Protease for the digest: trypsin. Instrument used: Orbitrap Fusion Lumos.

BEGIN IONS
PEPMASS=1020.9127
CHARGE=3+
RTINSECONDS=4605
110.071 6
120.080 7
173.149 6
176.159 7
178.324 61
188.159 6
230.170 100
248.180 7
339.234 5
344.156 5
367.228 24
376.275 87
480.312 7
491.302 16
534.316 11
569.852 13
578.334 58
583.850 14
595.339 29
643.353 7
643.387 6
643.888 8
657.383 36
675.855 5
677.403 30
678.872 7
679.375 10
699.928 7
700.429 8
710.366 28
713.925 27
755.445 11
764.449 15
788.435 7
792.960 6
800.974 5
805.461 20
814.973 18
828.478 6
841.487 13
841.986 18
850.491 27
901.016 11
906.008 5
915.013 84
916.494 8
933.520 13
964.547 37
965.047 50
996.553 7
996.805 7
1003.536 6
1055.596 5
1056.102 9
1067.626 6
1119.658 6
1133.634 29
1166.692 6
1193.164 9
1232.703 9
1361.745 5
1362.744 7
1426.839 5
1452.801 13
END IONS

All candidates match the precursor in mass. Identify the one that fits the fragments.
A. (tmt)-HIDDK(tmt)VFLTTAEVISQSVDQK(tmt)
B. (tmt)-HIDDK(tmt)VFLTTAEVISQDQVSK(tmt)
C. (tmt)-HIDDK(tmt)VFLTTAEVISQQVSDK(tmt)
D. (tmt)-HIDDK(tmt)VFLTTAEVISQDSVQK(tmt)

C = (tmt)-HIDDK(tmt)VFLTTAEVISQQVSDK(tmt). Matches among the b and y ions: 22 for A, 22 for B, 25 for C and 22 for D.

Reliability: 0.99
Fragment matches:
mz,ion
376.275,y_1
491.302,y_2
578.334,y_3
677.403,y_4
805.461,y_5
933.520,y_6
1133.634,y_8
1232.703,y_9
1361.745,y_10
367.228,b_1
480.312,b_2
595.339,b_3
710.366,b_4
1067.626,b_5
534.316,b_5^2
1166.692,b_6
583.850,b_6^2
657.383,b_7^2
1426.839,b_8
713.925,b_8^2
764.449,b_9^2
814.973,b_10^2
850.491,b_11^2
915.013,b_12^2
964.547,b_13^2
788.435,y_5-NH3
916.494,y_6-NH3
755.445,b_9-H2O^2
841.487,b_11-H2O^2
841.986,b_11-NH3^2
906.008,b_12-H2O^2
1055.596,b_15-H2O^2
339.234,a_1
344.156,SQQ internal
110.071,Imm-H
120.080,Imm-F
230.170,tag ion
965.047,b_13^2+i
1056.102,b_15-H2O^2+i
1362.744,y_10+i